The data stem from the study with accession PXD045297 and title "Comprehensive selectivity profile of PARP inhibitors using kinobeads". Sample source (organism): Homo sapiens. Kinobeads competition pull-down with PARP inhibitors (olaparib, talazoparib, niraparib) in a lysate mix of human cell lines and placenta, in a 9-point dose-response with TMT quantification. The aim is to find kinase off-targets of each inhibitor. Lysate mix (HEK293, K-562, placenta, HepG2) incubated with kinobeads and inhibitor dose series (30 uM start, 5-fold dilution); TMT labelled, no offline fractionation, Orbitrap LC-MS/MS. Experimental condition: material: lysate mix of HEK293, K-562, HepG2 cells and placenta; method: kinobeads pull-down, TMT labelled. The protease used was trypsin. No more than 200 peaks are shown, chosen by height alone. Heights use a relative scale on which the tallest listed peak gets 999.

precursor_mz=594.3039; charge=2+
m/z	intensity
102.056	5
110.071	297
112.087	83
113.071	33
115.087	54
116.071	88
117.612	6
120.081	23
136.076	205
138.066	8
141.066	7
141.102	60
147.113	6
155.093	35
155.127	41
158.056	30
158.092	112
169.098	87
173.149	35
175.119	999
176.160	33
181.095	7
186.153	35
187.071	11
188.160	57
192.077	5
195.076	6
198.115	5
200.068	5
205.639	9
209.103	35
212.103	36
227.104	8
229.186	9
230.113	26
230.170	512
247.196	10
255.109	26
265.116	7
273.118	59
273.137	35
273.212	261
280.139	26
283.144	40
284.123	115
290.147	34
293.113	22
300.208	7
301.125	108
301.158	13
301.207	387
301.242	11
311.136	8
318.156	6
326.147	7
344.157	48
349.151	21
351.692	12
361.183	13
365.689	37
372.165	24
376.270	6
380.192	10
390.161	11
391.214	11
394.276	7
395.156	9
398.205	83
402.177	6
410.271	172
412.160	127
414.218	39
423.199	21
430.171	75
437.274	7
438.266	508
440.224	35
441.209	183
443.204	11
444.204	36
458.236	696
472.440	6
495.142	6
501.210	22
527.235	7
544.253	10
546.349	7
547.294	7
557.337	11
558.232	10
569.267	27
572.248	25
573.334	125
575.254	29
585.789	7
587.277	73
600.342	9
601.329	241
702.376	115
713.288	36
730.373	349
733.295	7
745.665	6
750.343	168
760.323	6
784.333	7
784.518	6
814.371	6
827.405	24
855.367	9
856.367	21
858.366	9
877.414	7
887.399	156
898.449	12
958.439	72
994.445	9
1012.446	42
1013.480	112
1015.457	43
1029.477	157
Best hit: (tmt)-AHYEPADR - high, 99%
Theoretical neutral mass: 1186.5934 Da
Precursor error: -0.1 ppm
Share of listed intensity explained: 79%
Cleavages seen: 7 of 7
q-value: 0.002
Residues the ladder does not order: none
Labelled peaks: 102.056 [E immonium], 110.071 [H immonium], 112.087 [R-NH3 immonium], 136.076 [Y immonium], 141.102 [int(PA-CO)], 158.092 [y(1)-NH3], 169.098 [int(PA)], 175.119 [y(1)], 187.071 [int(AD)], 227.104 [int(EP)], 230.170 [cleaved tag], 265.116 [int(YE-CO)], 273.118 [y(2)-NH3], 273.212 [a(1)], 284.123 [int(PAD)], 290.147 [y(2)], 293.113 [int(YE)], 301.207 [b(1)], 344.157 [y(3)-NH3], 361.183 [y(3)], 365.689 [b(4)^2+], 410.271 [a(2)], 412.160 [int(HYE-H2O)], 414.218 [b(5)^2+], 430.171 [int(HYE)], 438.266 [b(2)], 440.224 [y(4)-H2O], 441.209 [y(4)-NH3], 444.204 [y(7)^2+], 458.236 [y(4)], 569.267 [y(5)-H2O], 573.334 [a(3)], 585.789 [p-NH3^2+], 587.277 [y(5)], 601.329 [b(3)], 702.376 [a(4)], 730.373 [b(4)], 750.343 [y(6)], 887.399 [y(7)], 1013.480 [b(7)]